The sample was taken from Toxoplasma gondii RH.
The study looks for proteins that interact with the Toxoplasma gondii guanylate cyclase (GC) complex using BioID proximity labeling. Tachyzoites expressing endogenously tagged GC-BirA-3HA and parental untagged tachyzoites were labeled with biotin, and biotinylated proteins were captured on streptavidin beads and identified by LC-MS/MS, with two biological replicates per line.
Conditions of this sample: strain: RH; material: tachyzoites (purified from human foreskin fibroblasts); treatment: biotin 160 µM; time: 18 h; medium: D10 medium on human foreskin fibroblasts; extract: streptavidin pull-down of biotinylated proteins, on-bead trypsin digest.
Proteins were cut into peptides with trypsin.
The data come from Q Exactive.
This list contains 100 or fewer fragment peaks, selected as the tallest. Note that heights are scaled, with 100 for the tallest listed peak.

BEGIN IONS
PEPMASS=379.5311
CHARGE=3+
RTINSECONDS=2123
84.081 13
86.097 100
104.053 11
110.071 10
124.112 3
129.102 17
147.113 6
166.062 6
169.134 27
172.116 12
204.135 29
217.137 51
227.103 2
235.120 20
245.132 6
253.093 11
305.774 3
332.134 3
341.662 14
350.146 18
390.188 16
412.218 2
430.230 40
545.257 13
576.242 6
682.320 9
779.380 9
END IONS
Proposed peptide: IMLPHDPEGK
P(correct): 0.99
Not ruled out: none close
PTMs: none; Calculated mass: 1135.5696 Da; Intensity explained: 86%; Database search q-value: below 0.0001; Precursor neutral mass: 1135.571 Da; Order taken from the database: I1-M2, P7-E8
Peak annotations: y1+ = 147.113; y2+ = 204.135; y4+ = 430.230; y5+ = 545.257; y6+ = 682.320; y6++ = 341.662; y7++ = 390.188; b2+ = 245.132; y1-H2O+ = 129.102; y4-H2O+ = 412.218; a2+ = 217.137; int PE = 227.103; int PH = 235.120; int HD = 253.093; int PHD = 350.146; int PHDPE = 576.242; imm K-NH3 = 84.081; imm L/I = 86.097; imm M = 104.053; imm H = 110.071